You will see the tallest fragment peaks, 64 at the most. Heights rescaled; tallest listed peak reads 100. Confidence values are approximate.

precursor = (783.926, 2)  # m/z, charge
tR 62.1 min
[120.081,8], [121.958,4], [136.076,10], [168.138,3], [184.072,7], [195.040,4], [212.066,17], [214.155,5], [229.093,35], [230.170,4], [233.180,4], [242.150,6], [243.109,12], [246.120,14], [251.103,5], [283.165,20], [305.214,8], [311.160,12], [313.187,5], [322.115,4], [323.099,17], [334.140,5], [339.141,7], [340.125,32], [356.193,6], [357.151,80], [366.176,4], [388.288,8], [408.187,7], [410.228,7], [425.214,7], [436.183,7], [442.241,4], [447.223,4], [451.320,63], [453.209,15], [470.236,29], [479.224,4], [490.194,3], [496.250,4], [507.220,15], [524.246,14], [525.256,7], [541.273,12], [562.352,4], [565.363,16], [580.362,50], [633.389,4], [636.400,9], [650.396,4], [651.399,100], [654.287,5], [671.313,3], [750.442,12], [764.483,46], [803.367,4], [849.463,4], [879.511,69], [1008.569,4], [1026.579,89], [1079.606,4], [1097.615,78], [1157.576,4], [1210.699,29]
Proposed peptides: {"NNQLAFDIAEK[TMTpro]": "secure, 99%"}
Mods: a TMTpro tag on K11
Share of listed intensity explained: 78%
Cleavages seen: 9 of 10
Order not shown by the fragments: none
Annotation:
m/z 451.32: y1
m/z 580.36: y2
m/z 651.40: y3
m/z 764.48: y4
m/z 879.51: y5
m/z 1026.58: y6
m/z 1097.62: y7
m/z 1210.70: y8
m/z 229.09: b2
m/z 357.15: b3
m/z 470.24: b4
m/z 541.27: b5
m/z 803.37: b7
m/z 562.35: y2-H2O
m/z 633.39: y3-H2O
m/z 1008.57: y6-H2O
m/z 1079.61: y7-H2O
m/z 212.07: b2-NH3
m/z 339.14: b3-H2O
m/z 340.13: b3-NH3
m/z 453.21: b4-NH3
m/z 524.25: b5-NH3
m/z 671.31: b6-NH3
m/z 442.24: a4
m/z 214.16: int QL-CO
m/z 242.15: int QL
m/z 243.11: int NQ
m/z 313.19: int QLA
m/z 334.14: int AFD
m/z 356.19: int NQL
m/z 447.22: int LAFD
m/z 120.08: immonium F
m/z 305.21: intact tag

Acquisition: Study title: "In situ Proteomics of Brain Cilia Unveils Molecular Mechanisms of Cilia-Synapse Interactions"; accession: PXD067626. Species of origin: Mus musculus. Conditions of this sample: extract: streptavidin-enriched biotinylated proteins; fraction: fraction 3. The protein sample was treated with trypsin for digestion. Note that fragmentation was by HCD.